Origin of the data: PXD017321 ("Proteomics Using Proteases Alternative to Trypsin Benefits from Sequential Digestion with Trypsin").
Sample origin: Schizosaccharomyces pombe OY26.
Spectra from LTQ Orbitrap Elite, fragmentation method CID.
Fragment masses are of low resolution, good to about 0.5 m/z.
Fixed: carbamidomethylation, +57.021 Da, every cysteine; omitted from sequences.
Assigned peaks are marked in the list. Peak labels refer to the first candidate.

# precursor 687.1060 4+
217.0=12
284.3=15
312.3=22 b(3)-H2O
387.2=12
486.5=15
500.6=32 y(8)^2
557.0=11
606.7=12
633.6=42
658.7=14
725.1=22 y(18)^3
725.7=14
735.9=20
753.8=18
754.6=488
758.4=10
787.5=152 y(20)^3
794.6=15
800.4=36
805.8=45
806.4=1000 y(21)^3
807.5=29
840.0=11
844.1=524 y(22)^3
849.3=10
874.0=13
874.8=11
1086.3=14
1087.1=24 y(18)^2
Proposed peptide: DTLGVSTFVEKVEEVLGYKFEEAR, probable, 90%
Mass error: +1.5 ppm | Bonds covered: 5 of 23 | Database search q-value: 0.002 | Protein: Sulfite reductase [NADPH] subunit beta (sir1, Q1K9C2) | Position in protein: 1198-1221 | Species: Schizosaccharomyces pombe | Neutral mass: 2744.395 Da | Order taken from the database: D1-T2, V5-S6, T7-L16, G17-R24